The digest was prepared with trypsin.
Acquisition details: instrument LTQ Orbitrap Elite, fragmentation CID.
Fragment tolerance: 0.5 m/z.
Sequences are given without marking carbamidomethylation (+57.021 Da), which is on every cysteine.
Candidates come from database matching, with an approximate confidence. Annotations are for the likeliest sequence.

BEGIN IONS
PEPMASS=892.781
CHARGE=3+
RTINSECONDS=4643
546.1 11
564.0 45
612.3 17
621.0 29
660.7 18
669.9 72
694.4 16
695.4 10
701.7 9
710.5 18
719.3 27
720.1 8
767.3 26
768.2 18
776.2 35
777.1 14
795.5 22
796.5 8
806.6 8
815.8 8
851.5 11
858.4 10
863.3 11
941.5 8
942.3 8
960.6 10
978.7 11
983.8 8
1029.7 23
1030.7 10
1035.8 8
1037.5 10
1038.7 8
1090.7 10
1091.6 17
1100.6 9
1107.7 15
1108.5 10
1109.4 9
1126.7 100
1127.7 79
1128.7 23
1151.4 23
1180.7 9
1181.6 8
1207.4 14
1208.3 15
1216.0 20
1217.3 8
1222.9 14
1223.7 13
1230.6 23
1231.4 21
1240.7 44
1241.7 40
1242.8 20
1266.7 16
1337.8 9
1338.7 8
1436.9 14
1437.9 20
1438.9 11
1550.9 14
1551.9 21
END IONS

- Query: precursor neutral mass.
  Take the m/z, subtract 1.00728, multiply what remains by 3, and you get 2675.321 Da.

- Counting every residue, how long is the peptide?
  24 amino acid residues.

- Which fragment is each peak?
  694.4 y6 | 795.5 y7 +T | 1029.7 y9 +FS | 1126.7 y10 +P | 564.0 y10(2+) | 1240.7 y11 +N | 621.0 y11(2+) | 1216.0 y22(2+) | 851.5 b7 | 1337.8 b12 | 1550.9 b14 +VN | 776.2 b14(2+) | 941.5 b17(2+) +PFS | 1180.7 b21(2+) | 983.8 b18-NH3(2+) | 796.5 y7 M+1 | 1030.7 y9 M+1 | 1127.7 y10 M+1 | 1241.7 y11 M+1 | 1338.7 b12 M+1

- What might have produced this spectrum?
  FVLTFDKDANADVNPFSTTEFVAK (confidence 99%)